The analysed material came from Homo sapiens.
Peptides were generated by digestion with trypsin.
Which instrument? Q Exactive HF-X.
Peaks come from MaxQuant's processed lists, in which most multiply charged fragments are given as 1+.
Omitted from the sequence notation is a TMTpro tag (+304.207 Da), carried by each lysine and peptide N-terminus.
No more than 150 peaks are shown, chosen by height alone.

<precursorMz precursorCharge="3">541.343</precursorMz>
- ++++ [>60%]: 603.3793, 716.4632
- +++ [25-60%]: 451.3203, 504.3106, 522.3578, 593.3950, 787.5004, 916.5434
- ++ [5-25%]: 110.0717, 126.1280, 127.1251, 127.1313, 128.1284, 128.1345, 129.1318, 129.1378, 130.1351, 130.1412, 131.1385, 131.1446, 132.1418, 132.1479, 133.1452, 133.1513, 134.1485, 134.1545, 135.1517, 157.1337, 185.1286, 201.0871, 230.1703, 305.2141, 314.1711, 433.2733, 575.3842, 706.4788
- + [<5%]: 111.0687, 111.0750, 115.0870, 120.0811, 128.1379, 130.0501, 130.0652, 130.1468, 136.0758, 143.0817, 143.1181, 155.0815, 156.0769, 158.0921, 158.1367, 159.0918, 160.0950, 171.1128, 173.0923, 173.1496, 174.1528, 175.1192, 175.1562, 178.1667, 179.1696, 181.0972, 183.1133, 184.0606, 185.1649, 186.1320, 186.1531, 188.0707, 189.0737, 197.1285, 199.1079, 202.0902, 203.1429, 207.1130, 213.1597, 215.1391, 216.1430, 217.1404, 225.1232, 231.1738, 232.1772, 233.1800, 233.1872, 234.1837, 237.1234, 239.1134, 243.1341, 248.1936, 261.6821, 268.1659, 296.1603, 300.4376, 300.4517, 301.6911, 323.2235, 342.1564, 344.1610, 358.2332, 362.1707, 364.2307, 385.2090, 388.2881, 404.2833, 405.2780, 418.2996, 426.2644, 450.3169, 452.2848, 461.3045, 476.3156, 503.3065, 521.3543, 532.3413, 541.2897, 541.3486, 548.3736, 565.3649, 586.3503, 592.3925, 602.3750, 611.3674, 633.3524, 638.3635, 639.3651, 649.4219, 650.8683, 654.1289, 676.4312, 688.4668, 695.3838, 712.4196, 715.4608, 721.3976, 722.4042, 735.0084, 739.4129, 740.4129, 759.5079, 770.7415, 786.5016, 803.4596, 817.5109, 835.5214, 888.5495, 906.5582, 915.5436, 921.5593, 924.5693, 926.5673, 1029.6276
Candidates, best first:
1) QAVLAELAAK, 0.99
Modifications: only the fixed ones
Elemental formula: C61[13C]14H130N14[15N]4O20
Calculated mass: 1621.0060 Da
Matched intensity: 92%
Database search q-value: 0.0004
Organism: Homo sapiens
Stretches of unproven order: none
Peak assignments: 603.3793 is b_3; 716.4632 is b_4; 522.3578 is y_2; 504.3106 is b_2; 916.5434 is b_6; 451.3203 is y_1; 787.5004 is b_5; 593.3950 is y_3; 128.1284 is tag reporter; 126.1280 is tag reporter; 134.1485 is tag reporter; 133.1513 is tag reporter; 132.1479 is tag reporter; 128.1345 is tag reporter; 201.0871 is AE internal; 134.1545 is tag reporter; 130.1351 is tag reporter; 131.1446 is tag reporter; 127.1313 is tag reporter; 129.1318 is tag reporter; 575.3842 is a_3; 433.2733 is b_1; 129.1378 is tag reporter; 132.1418 is tag reporter; 133.1452 is tag reporter; 130.1412 is tag reporter; 131.1385 is tag reporter; 127.1251 is tag reporter; 185.1286 is LA internal; 135.1517 is tag reporter; 314.1711 is LAE internal; 157.1337 is LA-CO internal; 706.4788 is y_4; 305.2141 is intact tag; 215.1391 is EL-CO internal; 888.5495 is y_6-H2O; 476.3156 is a_2; 173.0923 is AE-CO internal; 115.0870 is AA-CO internal; 688.4668 is y_4-H2O; 835.5214 is y_5; 243.1341 is EL internal; 906.5582 is y_6; 143.0817 is AA internal; 405.2780 is a_1; 296.1603 is LAE-H2O internal; 171.1128 is AV internal; 817.5109 is y_5-H2O; 202.0902 is AE internal isotope; 759.5079 is a_5; 186.1320 is LA internal isotope; 261.6821 is y_2²⁺; 225.1232 is EL-H2O internal; 213.1597 is VL internal; 143.1181 is AV-CO internal; 1029.6276 is b_7; 385.2090 is AELA internal; 586.3503 is b_3-NH3; 128.1379 is tag reporter; 185.1649 is VL-CO internal; 130.1468 is tag reporter; 158.1367 is LA-CO internal isotope; 216.1430 is EL-CO internal isotope